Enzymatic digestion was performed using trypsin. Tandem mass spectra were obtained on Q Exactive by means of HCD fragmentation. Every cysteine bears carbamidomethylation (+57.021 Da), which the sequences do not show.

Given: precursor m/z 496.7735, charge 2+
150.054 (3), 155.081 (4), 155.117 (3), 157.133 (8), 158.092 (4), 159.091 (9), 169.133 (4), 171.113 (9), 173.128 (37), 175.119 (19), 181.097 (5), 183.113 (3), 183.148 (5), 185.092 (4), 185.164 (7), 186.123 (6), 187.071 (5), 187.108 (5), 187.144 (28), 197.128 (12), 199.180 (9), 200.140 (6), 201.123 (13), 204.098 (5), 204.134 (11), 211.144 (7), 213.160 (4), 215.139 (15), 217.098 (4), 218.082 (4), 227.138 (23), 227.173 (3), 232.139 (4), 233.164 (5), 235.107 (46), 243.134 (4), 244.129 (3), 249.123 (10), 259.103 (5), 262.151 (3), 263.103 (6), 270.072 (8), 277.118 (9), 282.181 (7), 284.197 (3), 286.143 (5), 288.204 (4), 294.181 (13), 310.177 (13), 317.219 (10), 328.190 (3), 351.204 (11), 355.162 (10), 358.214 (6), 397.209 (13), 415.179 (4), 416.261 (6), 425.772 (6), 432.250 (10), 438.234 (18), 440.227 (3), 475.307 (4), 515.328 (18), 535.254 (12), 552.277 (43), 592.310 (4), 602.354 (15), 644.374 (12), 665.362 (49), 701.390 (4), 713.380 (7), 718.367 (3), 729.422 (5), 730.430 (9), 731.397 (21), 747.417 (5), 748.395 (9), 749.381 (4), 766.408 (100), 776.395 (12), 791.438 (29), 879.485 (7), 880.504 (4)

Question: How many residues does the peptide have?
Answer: A total of 9 residues.

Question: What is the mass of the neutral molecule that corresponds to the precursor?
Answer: (m/z − 1.00728) × 2 = 991.532 Da.

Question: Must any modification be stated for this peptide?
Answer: The answer is yes: acetylation on the N-terminus.

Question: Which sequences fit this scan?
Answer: (+42.01)-AITLNSGFK - 0.99

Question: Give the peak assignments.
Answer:
227.138 b2
259.103 internal-NSG
294.181 y2
310.177 b3-H2O
328.190 b3
351.204 y3
438.234 y4
535.254 y5-NH3
552.277 y5
665.362 y6
748.395 y7-H2O
749.381 y7-NH3
766.408 y7
879.485 y8
Likely also present: SLFEVLQR (2+, m/z 496.28): y1 175.119, b2 201.123, y3 416.261, y4 515.328, y5 644.374, y6 791.438